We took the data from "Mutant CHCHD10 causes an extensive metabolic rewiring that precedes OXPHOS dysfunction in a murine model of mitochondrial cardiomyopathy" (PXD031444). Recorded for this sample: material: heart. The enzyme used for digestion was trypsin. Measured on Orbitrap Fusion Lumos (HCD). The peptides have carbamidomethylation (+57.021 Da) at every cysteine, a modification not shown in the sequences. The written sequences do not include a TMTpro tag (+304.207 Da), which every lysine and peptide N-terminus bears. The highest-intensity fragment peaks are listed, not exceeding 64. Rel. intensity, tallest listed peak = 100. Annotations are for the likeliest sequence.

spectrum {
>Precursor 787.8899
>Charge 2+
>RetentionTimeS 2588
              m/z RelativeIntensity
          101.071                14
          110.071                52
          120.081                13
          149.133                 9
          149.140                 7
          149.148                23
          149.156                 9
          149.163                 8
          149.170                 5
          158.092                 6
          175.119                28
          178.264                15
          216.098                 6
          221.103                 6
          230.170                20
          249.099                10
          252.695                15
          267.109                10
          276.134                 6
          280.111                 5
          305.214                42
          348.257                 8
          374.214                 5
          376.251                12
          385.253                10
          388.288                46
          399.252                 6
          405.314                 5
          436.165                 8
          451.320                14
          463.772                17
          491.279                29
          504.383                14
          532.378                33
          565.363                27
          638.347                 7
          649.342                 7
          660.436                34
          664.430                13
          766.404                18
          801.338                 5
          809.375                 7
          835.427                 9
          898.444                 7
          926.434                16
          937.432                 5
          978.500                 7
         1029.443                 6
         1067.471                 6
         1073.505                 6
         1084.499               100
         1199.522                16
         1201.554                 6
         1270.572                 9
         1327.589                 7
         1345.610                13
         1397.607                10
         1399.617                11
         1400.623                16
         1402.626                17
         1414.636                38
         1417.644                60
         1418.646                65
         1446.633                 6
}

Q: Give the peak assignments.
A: 101.071 [immonium Q], 120.081 [immonium F], 158.092 [y1-NH3], 175.119 [y1], 305.214 [whole tag], 348.257 [a1], 374.214 [y3], 376.251 [b1], 436.165 [int(FQC)], 491.279 [b2], 638.347 [b3], 649.342 [y5], 766.404 [b4], 809.375 [y6], 898.444 [a5], 926.434 [b5], 937.432 [y7], 1067.471 [y8-NH3], 1073.505 [b6], 1084.499 [y8], 1199.522 [y9], 1201.554 [b7]

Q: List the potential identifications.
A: ADFQCFQQAR (confidence 99%)

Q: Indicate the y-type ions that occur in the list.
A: y1, y3, y5, y6, y7, y8 and y9.

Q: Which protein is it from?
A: Collagen alpha-1(XVIII) chain (Col18a1, P39061), residues 1619 to 1628 (not unique: other genes encoding it, 1).